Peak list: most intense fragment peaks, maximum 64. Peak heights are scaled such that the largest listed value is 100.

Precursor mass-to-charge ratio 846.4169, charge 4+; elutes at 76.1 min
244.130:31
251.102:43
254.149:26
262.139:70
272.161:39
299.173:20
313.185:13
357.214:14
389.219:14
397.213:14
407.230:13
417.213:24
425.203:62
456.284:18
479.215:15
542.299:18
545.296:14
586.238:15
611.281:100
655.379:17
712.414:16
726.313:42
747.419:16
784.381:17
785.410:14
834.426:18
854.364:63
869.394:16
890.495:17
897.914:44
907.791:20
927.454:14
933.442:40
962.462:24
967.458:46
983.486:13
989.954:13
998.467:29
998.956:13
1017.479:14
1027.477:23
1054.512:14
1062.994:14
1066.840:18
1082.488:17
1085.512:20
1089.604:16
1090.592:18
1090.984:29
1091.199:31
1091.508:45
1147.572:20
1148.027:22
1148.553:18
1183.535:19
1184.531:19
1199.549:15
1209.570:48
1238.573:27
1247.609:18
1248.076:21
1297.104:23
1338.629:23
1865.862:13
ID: LASYLDKVQALE(cam)EANNDLENKIQDWYDK [low, 40%] / LASYLDKVQALEE(cam)ANNDLENKIQDWYDK [very low, 35%]
The doubt is over which residue is modified.
Ion assignments for the leading candidate:
| m/z | ion |
|---|---|
| 244.130 | y2-18 |
| 251.102 | int. SY |
| 254.149 | b3-18 |
| 262.139 | y2 |
| 272.161 | b3 |
| 299.173 | int. VQA |
| 313.185 | int. QAL |
| 357.214 | int. LDK |
| 417.213 | b4-18 |
| 425.203 | y3 |
| 456.284 | int. LDKV |
| 479.215 | int. SYLD |
| 545.296 | b10(2+) |
| 611.281 | y4 |
| 726.313 | y5 |
| 854.364 | y6 |
| 890.495 | b8 |
| 897.914 | y14(2+) |
| 933.442 | y15(2+) |
| 967.458 | y7 |
| 983.486 | y24(3+) |
| 1066.840 | y26(3+) |
| 1082.488 | y17-17(2+) |
| 1089.604 | b10 |
| 1090.984 | y17(2+) |
| 1209.570 | y9 |
| 1238.573 | y20-17(2+) |
| 1338.629 | y10 |
| 1865.862 | y15 |

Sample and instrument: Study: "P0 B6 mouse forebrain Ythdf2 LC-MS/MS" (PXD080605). Taxon: Mus musculus. The sample: strain: C57BL/6; material: forebrain; time: postnatal day 0; genotype: wild type; treatment: Ythdf2 antibody pull-down; extract: co-immunoprecipitation, in-gel digest. The proteins were cleaved with trypsin. Run on Q Exactive Plus, fragmented with HCD.